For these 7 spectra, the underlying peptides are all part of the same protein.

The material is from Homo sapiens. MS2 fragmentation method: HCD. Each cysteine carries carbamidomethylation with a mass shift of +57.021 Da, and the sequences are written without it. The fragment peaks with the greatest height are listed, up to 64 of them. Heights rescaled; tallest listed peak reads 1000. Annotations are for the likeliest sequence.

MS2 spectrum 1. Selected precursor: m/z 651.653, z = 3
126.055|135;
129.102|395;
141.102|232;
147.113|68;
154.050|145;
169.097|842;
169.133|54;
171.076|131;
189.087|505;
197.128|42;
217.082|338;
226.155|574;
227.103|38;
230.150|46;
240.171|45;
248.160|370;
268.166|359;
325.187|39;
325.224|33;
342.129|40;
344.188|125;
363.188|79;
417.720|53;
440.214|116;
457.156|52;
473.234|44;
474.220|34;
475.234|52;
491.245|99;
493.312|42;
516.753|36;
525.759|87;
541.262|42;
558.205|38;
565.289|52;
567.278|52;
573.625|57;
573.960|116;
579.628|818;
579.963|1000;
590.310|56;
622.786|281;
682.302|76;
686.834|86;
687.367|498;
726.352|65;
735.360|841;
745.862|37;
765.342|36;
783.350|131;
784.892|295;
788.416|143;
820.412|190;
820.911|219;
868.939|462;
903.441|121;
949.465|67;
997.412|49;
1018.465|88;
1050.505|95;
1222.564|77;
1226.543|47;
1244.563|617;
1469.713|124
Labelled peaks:
129.102  y1-H2O+
141.102  int(PA-CO)
147.113  y1+
169.097  int(PA)
169.133  int(VP-CO)
189.087  a2+
197.128  int(VP)
217.082  b2+
226.155  int(PK)
227.103  int(EP)
230.150  y2-H2O+
248.160  y2+
268.166  int(PAV)
325.187  int(PVQ)
325.224  int(VPK)
342.129  int(PED)
344.188  y6++
363.188  y3+
440.214  int(PVQD)
457.156  int(PEDD)
473.234  y4-H2O+
474.220  y4-NH3+
491.245  y4+
493.312  int(PAVPK)
516.753  b10-H2O++
525.759  b10++
541.262  int(PVQDT)
558.205  int(PEDDT)
567.278  int(PKPED)
579.628  y16+++
579.963  y16+++ M+1
590.310  y5+
622.786  y11++
682.302  int(PKPEDD)
686.834  y12++
687.367  y6+
726.352  y13-H2O++
735.360  y13++
784.892  y14++
788.416  y7+
820.412  y15++
820.911  y15++ M+1
868.939  y16++
903.441  y8+
1018.465  y9+
1050.505  b10+
1226.543  y11-H2O+
1244.563  y11+
1469.713  y13+
First choice: SEPAVPKPEDDTPVQDTK
Est. probability: 99%
Alternative assignments: n/a

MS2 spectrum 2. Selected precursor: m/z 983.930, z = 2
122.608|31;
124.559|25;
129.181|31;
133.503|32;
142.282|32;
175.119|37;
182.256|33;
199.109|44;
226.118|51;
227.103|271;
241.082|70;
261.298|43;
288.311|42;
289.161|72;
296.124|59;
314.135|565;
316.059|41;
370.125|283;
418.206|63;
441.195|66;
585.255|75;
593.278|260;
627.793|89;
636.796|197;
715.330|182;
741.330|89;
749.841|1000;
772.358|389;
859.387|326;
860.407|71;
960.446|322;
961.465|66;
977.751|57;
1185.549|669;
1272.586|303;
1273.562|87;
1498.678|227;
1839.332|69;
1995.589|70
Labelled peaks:
175.119  y1+
199.109  int(PE-CO)
226.118  int(PQ)
227.103  int(PE)
241.082  b2+
289.161  y2+
296.124  int(PES-H2O)
314.135  int(PES)
370.125  b3+
418.206  y3+
593.278  y11++
627.793  y12-H2O++
636.796  y12++
715.330  y6+
741.330  y14-NH3++
749.841  y14++
772.358  y7+
859.387  y8+
960.446  y9+
1185.549  y11+
1272.586  y12+
1498.678  y14+
First choice: (pyro)-QEEVPESPQTSGPEAENR
Est. probability: 90%
Alternative assignments: n/a

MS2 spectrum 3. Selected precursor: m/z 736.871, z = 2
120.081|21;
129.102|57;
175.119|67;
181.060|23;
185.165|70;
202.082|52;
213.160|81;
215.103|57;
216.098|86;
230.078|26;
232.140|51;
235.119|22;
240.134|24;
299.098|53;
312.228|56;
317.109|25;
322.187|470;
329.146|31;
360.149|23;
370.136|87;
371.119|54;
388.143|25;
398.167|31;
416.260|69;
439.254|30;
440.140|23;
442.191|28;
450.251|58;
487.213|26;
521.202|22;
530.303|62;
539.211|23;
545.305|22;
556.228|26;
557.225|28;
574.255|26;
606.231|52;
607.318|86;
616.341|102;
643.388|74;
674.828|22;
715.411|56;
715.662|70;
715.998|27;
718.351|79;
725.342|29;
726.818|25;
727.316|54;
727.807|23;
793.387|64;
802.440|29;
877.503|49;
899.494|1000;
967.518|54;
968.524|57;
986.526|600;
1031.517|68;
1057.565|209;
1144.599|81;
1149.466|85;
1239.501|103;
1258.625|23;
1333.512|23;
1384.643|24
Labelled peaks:
175.119  y1+
202.082  int(NS)
215.103  b2+
230.078  int(DN)
232.140  y2+
299.098  int(DNS-H2O)
317.109  int(DNS)
329.146  b3+
360.149  int(NSAS)
388.143  int(DNSA)
398.167  b4-H2O+
416.260  y4+
450.251  y9++
487.213  b5+
545.305  y5+
557.225  b6-NH3+
616.341  y6+
715.411  y7+
802.440  y8+
899.494  y9+
968.524  y10-H2O+
986.526  y10+
1057.565  y11+
1144.599  y12+
First choice: VDNSASPSVAQ(deam)LAGR
Est. probability: 99%
Alternative assignments: n/a

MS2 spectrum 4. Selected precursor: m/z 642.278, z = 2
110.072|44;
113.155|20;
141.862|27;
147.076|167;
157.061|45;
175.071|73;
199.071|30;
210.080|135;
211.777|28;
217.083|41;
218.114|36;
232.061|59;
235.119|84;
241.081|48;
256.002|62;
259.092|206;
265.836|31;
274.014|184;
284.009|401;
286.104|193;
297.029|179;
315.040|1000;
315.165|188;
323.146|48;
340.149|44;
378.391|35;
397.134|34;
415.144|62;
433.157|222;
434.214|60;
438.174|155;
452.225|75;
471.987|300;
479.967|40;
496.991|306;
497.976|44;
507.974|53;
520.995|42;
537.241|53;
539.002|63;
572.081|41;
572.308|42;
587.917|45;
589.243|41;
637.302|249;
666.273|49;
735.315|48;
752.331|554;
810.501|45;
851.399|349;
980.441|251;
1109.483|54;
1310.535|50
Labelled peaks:
110.072  Imm-H
147.076  y1+
157.061  b2-H2O+
175.071  b2+
218.114  y2+
286.104  b3-H2O+
315.165  y3+
323.146  int(GQH)
415.144  b4-H2O+
433.157  b4+
434.214  y4-H2O+
438.174  int(DGQH)
452.225  y4+
637.302  y6+
752.331  y7+
851.399  y8+
980.441  y9+
1109.483  y10+
First choice: SSEEVDGQHPAQ
Est. probability: 99%
Alternative assignments: n/a

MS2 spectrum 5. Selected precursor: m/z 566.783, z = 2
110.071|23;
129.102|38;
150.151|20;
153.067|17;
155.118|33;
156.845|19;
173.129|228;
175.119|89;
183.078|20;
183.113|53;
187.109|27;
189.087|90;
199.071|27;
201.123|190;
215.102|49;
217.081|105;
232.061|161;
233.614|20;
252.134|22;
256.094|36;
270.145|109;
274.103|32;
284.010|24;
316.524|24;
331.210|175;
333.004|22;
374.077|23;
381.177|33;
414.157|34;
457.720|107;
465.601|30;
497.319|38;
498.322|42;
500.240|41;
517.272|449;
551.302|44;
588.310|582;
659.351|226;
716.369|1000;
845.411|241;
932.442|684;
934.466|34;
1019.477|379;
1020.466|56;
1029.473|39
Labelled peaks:
173.129  a2+
175.119  y1+
183.113  b2-H2O+
189.087  int(SE-CO)
199.071  int(SE-H2O)
201.123  b2+
217.081  int(SE)
256.094  int(SEG-H2O)
270.145  b3-H2O+
274.103  int(SEG)
331.210  y3+
457.720  y10-H2O++
517.272  y5+
588.310  y6+
659.351  y7+
716.369  y8+
845.411  y9+
932.442  y10+
1019.477  y11+
First choice: LSSEGAAGEGVR
Est. probability: 99%
Alternative assignments: n/a

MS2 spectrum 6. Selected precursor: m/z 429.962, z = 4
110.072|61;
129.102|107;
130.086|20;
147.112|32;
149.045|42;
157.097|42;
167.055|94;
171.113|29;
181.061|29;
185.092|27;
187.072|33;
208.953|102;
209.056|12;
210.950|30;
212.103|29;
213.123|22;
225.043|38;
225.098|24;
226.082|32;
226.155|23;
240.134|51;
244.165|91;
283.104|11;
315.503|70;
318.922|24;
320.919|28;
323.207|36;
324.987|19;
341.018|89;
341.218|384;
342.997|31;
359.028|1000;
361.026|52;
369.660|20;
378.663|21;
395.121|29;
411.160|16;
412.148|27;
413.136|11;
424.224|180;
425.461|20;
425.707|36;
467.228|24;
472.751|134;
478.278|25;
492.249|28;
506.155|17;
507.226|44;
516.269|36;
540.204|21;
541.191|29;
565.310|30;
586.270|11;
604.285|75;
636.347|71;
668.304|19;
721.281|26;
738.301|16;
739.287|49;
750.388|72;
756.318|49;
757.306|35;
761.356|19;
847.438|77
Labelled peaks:
110.072  Imm-H
129.102  y1-H2O+
130.086  y1-NH3+
147.112  y1+
157.097  int(SP-CO)
171.113  y3++
185.092  int(SP)
187.072  int(GE)
212.103  int(PN)
225.098  b2-H2O+
226.082  b2-NH3+
226.155  y2-H2O+
244.165  y2+
283.104  b3-NH3+
315.503  y9+++
323.207  y3-H2O+
341.218  y3+
378.663  b7-NH3++
411.160  b4-H2O+
412.148  b4-NH3+
424.224  y8++
425.461  precursor-H2O++++
425.707  precursor-NH3++++
467.228  int(PPNAS)
472.751  y9++
478.278  y4+
492.249  y14+++
516.269  y10++
540.204  b5-H2O+
541.191  b5-NH3+
565.310  y5+
604.285  int(PPNASH)
636.347  y6+
668.304  b6-H2O+
750.388  y7+
756.318  b7-NH3+
847.438  y8+
First choice: QNGEEKSPPNASHPPK
Est. probability: 99%
Alternative assignments: n/a

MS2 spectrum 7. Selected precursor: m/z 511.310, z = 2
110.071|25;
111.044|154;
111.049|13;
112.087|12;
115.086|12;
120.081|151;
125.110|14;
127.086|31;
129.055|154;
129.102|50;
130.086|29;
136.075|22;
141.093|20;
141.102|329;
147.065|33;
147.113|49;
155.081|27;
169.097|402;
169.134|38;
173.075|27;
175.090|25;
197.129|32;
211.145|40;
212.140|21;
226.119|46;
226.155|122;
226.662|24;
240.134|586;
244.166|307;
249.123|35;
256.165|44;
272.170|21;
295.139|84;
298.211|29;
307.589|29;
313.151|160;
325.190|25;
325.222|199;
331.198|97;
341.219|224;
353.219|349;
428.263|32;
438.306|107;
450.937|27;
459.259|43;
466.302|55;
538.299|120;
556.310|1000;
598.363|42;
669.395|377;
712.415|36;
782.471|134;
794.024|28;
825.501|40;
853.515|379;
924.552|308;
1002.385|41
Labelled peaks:
127.086  int(PG-CO)
129.102  y1-H2O+
130.086  y1-NH3+
141.102  a2+
147.113  y1+
155.081  int(PG)
169.097  b2+
211.145  int(LP)
212.140  a3+
226.119  int(PGA)
226.155  y2-H2O+
240.134  b3+
244.166  y2+
256.165  int(AAL)
298.211  int(ALL)
313.151  int(PGAS)
325.222  a4+
331.198  y3+
353.219  b4+
438.306  a5+
459.259  y5+
466.302  b5+
538.299  y6-H2O+
556.310  y6+
669.395  y7+
782.471  y8+
853.515  y9+
924.552  y10+
First choice: PAALLPGASPK
Est. probability: 90%
Alternative assignments: n/a

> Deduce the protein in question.
CapZ-interacting protein (RCSD1, Q6JBY9).

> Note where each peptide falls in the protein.
VDNSASPSVAQLAGR (12-26), QNGEEKSPPNASHPPK (62-77), PAALLPGASPK (97-107), LSSEGAAGEGVR (218-229), SSEEVDGQHPAQ (267-278), QEEVPESPQTSGPEAENR (278-295), SEPAVPKPEDDTPVQDTK (398-415).

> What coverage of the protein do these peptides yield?
Residues covered: 101; residues in the protein: 416; coverage: 24%.